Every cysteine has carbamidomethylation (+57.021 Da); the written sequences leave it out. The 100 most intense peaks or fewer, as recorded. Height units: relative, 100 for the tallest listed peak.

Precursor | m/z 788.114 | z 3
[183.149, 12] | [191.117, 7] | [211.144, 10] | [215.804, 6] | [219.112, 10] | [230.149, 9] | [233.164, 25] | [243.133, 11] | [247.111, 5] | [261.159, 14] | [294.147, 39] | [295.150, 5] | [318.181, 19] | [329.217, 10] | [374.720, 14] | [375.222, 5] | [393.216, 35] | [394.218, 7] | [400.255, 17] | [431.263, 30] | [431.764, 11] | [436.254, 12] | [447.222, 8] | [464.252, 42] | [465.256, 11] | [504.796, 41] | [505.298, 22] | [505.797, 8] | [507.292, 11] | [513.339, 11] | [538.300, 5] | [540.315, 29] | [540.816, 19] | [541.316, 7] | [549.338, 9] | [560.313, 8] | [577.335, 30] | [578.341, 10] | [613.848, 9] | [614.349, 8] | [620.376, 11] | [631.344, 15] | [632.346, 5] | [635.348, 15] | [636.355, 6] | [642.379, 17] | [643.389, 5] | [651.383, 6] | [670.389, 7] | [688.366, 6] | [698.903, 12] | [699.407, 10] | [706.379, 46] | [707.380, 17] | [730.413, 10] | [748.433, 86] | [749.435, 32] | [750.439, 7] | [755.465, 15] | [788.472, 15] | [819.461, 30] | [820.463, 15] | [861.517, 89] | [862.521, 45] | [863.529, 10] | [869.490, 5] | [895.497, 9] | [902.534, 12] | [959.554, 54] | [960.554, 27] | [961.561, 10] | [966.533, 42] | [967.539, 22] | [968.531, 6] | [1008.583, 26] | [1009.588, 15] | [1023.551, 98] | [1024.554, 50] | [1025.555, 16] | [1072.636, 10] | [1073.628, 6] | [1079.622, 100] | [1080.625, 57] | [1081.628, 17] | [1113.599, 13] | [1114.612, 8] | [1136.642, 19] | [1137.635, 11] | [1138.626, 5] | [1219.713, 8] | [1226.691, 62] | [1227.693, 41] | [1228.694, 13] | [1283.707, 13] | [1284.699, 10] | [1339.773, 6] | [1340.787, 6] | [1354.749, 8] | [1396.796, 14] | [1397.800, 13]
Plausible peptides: {"IPPAGLAQIFAFIGFLELAVM[+15.9949]K": "95%", "PIPAGLAQIFAFIGFLELAVM[+15.9949]K": "5%"}
Two adjacent residues could be the other way round.
Calculated mass: 2361.3170 Da
Intensity explained: 82%
Bonds covered: 17 of 21
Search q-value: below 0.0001
Residues whose order the peaks leave open: I1-P2, P3-G5, M21-K22
Fragment assignments (first sequence): 183.149 (a2+), 191.117 (internal FA-CO), 211.144 (b2+), 219.112 (internal FA), 230.149 (y2-CH4SO+), 233.164 (internal IF-CO), 243.133 (internal LE), 247.111 (internal VM[+15.9949]), 261.159 (internal IF), 294.147 (y2+), 295.150 (y2+ M+1), 318.181 (internal FIG), 329.217 (y3-CH4SO+), 393.216 (y3+), 394.218 (y3+ M+1), 400.255 (y4-CH4SO+), 431.263 (internal IGFL), 436.254 (b5+), 447.222 (y4-NH3+), 464.252 (y4+), 465.256 (y4+ M+1), 507.292 (internal PPAGLA), 513.339 (y5-CH4SO+), 538.300 (internal PAGLAQ), 549.338 (b6+), 560.313 (y5-NH3+), 577.335 (y5+), 578.341 (y5+ M+1), 620.376 (b7+), 642.379 (y6-CH4SO+), 688.366 (y6-H2O+), 706.379 (y6+), 707.380 (y6+ M+1), 748.433 (b8+), 749.435 (b8+ M+1), 750.439 (b8+ M+2), 755.465 (y7-CH4SO+), 819.461 (y7+), 820.463 (y7+ M+1), 861.517 (b9+), 862.521 (b9+ M+1), 863.529 (b9+ M+2), 902.534 (y8-CH4SO+), 959.554 (y9-CH4SO+), 960.554 (y9-CH4SO+ M+1), 961.561 (y9-CH4SO+ M+2), 966.533 (y8+), 967.539 (y8+ M+1), 1008.583 (b10+), 1009.588 (b10+ M+1), 1023.551 (y9+), 1024.554 (y9+ M+1), 1025.555 (y9+ M+2), 1072.636 (y10-CH4SO+), 1079.622 (b11+), 1080.625 (b11+ M+1), 1081.628 (b11+ M+2), 1136.642 (y10+), 1219.713 (y11-CH4SO+), 1226.691 (b12+), 1227.693 (b12+ M+1), 1228.694 (b12+ M+2), 1283.707 (y11+), 1339.773 (b13+), 1340.787 (b13+ M+1), 1354.749 (y12+), 1396.796 (b14+), 1397.800 (b14+ M+1)

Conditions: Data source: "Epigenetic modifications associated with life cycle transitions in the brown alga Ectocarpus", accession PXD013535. Sample source (organism): Ectocarpus siliculosus. The sample: strain: Ec32; material: histones from isolated nuclei; extract: acid-extracted histones, SDS-PAGE gel band, protease digest. The peptides come from proteins digested with trypsin. Run on Q Exactive HF-X, fragmented with HCD.